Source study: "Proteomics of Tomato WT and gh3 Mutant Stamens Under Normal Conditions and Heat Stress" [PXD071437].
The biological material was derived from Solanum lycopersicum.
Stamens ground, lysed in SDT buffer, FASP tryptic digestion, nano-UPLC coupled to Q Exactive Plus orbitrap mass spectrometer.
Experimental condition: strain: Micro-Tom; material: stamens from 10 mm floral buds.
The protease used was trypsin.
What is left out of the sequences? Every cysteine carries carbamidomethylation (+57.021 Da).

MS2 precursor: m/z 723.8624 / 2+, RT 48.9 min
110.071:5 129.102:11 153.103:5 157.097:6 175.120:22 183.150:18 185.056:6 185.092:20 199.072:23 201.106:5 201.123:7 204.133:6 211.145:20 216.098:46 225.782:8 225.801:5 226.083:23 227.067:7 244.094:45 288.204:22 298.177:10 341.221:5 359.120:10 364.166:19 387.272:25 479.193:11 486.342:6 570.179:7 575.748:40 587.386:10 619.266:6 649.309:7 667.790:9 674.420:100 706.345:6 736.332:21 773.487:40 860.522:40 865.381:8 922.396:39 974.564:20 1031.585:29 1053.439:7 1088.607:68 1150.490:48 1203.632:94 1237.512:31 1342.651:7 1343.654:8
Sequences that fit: {"NEDGGNSVSTVVLR": 0.99}
Theoretical neutral mass: 1445.7110 Da; Error: -0.5 ppm; Intensity explained: 60%; Cleavages seen: 12 of 13; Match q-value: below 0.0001; Source protein: CCT-theta (LOC101262749, A0A3Q7EJA6); Protein positions: 363-376; Taxon: Solanum lycopersicum; Order taken from the database: N1-E2
Marked peaks:
110.071 5 ?
129.102 11 ?
153.103 5 ?
157.097 6 ?
175.120 22 y1
183.150 18 ?
185.056 6 ?
185.092 20 ?
199.072 23 ?
201.106 5 ?
201.123 7 internal TV
204.133 6 ?
211.145 20 ?
216.098 46 a2
225.782 8 ?
225.801 5 ?
226.083 23 b2-H2O
227.067 7 b2-NH3
244.094 45 b2
288.204 22 y2
298.177 10 ?
341.221 5 ?
359.120 10 b3
364.166 19 ?
387.272 25 y3
479.193 11 ?
486.342 6 y4
570.179 7 b6-NH3
575.748 40 ?
587.386 10 y5
619.266 6 ?
649.309 7 ?
667.790 9 ?
674.420 100 y6
706.345 6 ?
736.332 21 ?
773.487 40 y7
860.522 40 y8
865.381 8 ?
922.396 39 ?
974.564 20 y9
1031.585 29 y10
1053.439 7 ?
1088.607 68 y11
1150.490 48 ?
1203.632 94 y12
1237.512 31 ?
1342.651 7 ?
1343.654 8 ?
Likely also present: LPSPMGESAVDCGK, charge 2, m/z 724.33; its peaks: 204.133 -> y2, 211.145 -> b2, 298.177 -> b3, 364.166 -> y3, 479.193 -> y4, 736.332 -> y7, 922.396 -> y9, 1053.439 -> y10, 1150.490 -> y11, 1237.512 -> y12